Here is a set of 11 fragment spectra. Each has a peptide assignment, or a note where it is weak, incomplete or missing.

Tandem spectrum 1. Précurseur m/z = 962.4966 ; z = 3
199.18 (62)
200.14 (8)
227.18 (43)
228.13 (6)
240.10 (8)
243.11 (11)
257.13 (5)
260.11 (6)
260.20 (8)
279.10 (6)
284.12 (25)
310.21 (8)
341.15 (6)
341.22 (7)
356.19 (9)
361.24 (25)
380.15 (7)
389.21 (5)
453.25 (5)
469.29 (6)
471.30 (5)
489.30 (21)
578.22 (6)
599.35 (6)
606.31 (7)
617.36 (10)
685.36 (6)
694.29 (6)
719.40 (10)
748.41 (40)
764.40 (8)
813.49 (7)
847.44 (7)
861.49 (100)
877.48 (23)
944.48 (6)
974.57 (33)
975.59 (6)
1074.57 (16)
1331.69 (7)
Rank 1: LLYDTLQNILM(ox)GYDNQIIMQQTLK
Assignment confidence: 99%
Alternatives: none close
Peaks accounted for: 199.18 = a2, 200.14 = NI-CO internal, 227.18 = b2, 228.13 = NI internal, 243.11 = QN internal, 257.13 = QQ internal, 260.11 = MQ internal, 260.20 = y2, 279.10 = YD internal, 341.22 = NIL internal, 356.19 = LQN internal, 361.24 = y3, 380.15 = YDT internal, 471.30 = y4-H2O, 489.30 = y4, 599.35 = y5-H2O, 606.31 = b5, 617.36 = y5, 719.40 = b6, 748.41 = y6, 861.49 = y7, 944.48 = b8-NH3, 974.57 = y8, 1331.69 = y11

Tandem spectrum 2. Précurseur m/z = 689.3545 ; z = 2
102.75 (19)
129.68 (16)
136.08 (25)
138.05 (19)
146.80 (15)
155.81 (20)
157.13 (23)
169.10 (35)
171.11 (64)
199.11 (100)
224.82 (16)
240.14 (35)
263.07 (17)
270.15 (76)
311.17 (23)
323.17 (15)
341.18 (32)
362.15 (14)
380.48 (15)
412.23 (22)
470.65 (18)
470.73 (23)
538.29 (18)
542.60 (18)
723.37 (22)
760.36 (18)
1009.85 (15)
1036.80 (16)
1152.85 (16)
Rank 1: not identified

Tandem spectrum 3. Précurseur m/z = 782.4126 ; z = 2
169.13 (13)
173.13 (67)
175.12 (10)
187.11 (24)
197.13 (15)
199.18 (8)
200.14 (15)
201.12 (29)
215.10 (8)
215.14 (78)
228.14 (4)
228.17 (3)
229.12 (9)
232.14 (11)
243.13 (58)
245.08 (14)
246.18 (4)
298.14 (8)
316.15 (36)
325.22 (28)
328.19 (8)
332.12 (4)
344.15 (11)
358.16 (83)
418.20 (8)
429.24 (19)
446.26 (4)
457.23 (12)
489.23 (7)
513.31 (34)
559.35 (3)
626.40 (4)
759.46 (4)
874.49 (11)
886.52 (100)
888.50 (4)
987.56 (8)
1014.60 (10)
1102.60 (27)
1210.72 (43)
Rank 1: no confident match

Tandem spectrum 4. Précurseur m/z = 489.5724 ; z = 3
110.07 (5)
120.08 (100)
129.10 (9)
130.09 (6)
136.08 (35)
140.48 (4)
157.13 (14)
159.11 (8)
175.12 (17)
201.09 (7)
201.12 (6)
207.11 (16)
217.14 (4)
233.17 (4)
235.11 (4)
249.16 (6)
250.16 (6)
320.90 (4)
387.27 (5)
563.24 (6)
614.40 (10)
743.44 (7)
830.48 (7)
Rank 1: not identified

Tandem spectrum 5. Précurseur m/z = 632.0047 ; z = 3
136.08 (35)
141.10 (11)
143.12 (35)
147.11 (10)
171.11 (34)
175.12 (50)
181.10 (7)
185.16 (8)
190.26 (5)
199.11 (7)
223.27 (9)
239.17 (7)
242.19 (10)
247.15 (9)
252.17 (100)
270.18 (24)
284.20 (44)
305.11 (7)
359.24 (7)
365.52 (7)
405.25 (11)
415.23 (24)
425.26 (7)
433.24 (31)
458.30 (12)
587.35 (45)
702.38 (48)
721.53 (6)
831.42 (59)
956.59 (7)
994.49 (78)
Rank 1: none found

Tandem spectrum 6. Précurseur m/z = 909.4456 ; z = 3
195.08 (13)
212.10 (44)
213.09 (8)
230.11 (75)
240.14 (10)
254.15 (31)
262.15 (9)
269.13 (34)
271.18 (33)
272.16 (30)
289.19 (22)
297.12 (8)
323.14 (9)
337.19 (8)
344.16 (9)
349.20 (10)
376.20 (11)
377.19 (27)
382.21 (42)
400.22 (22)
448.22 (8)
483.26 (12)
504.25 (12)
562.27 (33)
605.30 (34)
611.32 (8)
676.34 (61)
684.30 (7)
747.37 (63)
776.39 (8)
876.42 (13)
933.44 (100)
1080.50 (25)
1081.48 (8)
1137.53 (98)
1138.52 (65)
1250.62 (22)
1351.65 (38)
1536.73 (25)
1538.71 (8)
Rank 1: unassigned

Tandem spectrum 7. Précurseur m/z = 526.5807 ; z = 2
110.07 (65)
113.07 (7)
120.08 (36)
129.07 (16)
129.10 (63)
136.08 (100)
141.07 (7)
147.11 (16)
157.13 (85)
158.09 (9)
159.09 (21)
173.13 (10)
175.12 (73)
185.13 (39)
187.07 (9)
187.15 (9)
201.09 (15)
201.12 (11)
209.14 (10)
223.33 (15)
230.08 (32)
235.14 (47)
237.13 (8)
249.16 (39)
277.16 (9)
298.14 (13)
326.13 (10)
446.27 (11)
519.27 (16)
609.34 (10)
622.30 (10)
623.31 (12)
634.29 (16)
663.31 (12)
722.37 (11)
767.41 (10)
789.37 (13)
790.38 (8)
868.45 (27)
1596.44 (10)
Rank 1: unassigned

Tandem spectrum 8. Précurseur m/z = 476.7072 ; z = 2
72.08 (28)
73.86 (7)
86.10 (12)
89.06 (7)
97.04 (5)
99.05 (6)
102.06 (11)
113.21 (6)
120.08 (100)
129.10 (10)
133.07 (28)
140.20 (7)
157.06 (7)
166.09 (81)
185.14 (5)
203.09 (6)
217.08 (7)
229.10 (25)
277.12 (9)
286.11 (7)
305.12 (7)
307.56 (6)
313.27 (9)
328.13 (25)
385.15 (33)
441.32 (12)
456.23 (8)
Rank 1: no reliable match

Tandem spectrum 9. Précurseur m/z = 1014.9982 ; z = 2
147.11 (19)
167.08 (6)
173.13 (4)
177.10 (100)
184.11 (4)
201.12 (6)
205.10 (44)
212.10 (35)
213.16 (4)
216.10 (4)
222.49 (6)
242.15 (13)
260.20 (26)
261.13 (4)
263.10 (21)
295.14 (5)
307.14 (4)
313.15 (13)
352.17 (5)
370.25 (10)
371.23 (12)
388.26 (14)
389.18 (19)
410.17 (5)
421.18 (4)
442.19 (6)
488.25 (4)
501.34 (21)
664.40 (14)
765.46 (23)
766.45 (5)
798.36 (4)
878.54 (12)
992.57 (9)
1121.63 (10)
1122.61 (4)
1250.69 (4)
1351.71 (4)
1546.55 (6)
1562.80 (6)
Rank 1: no peptide assigned

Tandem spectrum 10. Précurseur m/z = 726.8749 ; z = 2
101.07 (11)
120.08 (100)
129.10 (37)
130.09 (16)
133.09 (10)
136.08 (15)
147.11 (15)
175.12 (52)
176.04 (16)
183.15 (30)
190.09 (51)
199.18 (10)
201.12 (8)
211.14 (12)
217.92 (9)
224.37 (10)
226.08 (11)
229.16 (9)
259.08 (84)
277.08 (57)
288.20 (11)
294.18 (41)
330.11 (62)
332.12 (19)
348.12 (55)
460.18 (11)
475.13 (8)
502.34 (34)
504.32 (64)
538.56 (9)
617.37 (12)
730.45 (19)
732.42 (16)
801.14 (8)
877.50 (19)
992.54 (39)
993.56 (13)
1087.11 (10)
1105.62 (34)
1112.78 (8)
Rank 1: no peptide assigned

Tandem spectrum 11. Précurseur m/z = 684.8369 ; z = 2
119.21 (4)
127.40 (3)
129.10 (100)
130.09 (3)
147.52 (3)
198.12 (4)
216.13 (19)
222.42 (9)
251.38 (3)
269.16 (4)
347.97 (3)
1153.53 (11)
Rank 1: KSFTSDSDTPRK
Assignment confidence: 60%
Alternatives: none close
Peaks accounted for: 129.10 = y1-H2O, 130.09 = y1-NH3, 198.12 = b2-H2O, 216.13 = b2, 1153.53 = y10

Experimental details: Material from Sordaria macrospora was analysed. The enzyme used for digestion was trypsin. Analysis was carried out on Q Exactive HF. Fragment peaks have been charge-reduced to 1+ wherever their charge could be determined.